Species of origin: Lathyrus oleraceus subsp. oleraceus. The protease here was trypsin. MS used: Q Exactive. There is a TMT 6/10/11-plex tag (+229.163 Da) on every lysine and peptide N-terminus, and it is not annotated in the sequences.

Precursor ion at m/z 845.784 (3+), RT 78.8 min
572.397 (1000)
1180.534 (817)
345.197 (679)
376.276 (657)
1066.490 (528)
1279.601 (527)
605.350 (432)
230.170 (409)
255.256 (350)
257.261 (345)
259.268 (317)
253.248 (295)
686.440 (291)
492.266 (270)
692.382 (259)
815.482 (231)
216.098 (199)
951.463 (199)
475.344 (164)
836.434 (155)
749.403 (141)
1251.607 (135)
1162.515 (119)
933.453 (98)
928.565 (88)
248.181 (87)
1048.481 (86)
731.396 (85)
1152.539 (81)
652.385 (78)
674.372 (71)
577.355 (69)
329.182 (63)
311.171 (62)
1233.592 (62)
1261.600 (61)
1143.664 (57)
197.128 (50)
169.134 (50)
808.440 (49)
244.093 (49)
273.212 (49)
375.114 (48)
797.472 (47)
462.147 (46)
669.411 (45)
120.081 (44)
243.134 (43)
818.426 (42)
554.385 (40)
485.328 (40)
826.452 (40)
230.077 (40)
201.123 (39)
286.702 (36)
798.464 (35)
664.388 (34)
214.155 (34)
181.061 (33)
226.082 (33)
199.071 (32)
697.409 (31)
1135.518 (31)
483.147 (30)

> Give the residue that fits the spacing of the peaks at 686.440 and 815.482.
The gap is 129.042, which matches glutamate (E), residue mass 129.043.

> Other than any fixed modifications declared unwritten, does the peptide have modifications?
Yes, it carries deamidation on N1.

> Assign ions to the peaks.
  376.276 y1
  475.344 y2
  572.397 y3
  286.702 y3^2+
  686.440 y4
  815.482 y5
  928.565 y6
  1143.664 y8
  345.197 b1
  492.266 b2
  605.350 b3
  692.382 b4
  749.403 b5
  836.434 b6
  951.463 b7
  1066.490 b8
  1180.534 b9
  1279.601 b10
  554.385 y3-18
  669.411 y4-17
  797.472 y5-18
  798.464 y5-17
  674.372 b4-18
  731.396 b5-18
  818.426 b6-18
  933.453 b7-18
  1048.481 b8-18
  1162.515 b9-18
  1261.600 b10-18
  577.355 a3
  664.388 a4
  808.440 a6
  1152.539 a9
  1251.607 a10
  169.134 int PV-28
  197.128 int PV
  201.123 int LS
  216.098 int SQ
  226.082 int EN-18
  230.077 int DN
  243.134 int IE
  244.093 int EN
  311.171 int NPV
  329.182 int ISQ
  375.114 int GSDD
  120.081 imm F
  230.170 tag ion

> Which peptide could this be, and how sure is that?
1. N[Deamidated]FLSGSDDNVISQIENPVK (prob. 0.99)

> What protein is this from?
Convicilin (CVCA, P13915, Pisum sativum), residues 503 to 521 (shared; other genes: 2).

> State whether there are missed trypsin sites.
No missed sites.